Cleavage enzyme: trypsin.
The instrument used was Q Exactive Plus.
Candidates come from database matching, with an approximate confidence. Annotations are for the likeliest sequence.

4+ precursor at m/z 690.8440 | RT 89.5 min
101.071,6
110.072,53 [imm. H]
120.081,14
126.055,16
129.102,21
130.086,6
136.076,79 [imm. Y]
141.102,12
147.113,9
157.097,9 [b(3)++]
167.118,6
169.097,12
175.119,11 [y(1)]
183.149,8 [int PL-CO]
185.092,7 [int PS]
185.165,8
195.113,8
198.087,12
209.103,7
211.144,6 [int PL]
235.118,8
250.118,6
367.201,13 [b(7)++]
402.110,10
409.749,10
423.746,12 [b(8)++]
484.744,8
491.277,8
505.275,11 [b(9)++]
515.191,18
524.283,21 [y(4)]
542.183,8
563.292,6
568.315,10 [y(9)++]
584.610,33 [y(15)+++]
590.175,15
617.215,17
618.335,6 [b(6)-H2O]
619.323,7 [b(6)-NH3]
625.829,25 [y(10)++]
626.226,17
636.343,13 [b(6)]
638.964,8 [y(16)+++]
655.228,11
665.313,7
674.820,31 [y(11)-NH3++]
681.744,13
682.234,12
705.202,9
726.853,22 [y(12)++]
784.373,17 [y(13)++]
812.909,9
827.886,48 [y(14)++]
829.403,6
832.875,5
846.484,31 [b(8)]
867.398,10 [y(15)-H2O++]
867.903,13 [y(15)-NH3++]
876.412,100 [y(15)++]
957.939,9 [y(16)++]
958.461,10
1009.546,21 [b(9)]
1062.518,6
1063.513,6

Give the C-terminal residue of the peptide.
Arginine, i.e. R.

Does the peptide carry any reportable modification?
Nope.

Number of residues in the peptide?
A total of 24 residues.

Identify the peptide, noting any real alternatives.
KPSHVSPLYPSDSDDRLNIDYSVR - secure

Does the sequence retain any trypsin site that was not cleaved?
missed=1; after R16.

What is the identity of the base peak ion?
The peak at m/z 876.412 belongs to y(15)++, i.e. the last 15 residues (PSDSDDRLNIDYSVR), charge 2+.